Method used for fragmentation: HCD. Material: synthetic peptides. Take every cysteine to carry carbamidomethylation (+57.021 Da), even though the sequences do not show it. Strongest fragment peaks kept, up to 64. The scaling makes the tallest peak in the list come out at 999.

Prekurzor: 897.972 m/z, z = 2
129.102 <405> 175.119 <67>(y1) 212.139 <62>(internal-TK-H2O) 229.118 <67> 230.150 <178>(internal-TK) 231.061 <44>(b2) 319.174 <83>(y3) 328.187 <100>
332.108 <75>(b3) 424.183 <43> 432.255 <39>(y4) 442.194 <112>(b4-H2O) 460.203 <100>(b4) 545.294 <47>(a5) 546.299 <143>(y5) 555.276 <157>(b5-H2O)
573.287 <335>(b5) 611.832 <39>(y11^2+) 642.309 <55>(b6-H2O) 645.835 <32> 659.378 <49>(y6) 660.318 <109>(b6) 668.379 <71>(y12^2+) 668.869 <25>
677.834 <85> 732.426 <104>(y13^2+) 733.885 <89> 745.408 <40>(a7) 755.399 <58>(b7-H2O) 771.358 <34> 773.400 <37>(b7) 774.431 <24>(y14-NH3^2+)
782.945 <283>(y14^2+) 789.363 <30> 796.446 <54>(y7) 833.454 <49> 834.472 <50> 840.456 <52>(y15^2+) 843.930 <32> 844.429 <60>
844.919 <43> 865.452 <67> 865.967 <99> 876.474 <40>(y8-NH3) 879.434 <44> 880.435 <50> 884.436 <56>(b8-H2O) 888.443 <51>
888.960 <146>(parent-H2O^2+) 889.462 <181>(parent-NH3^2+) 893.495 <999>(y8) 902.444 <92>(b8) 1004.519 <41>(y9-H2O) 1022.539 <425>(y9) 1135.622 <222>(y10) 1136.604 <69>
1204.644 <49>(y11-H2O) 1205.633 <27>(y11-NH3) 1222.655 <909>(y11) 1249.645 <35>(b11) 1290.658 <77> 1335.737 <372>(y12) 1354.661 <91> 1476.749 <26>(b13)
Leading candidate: DDTKISIEPHINIGSR (near certain)
Monoisotopic mass: 1793.9272 Da | Intensity explained: 78% | Precursor neutral mass: 1793.929 Da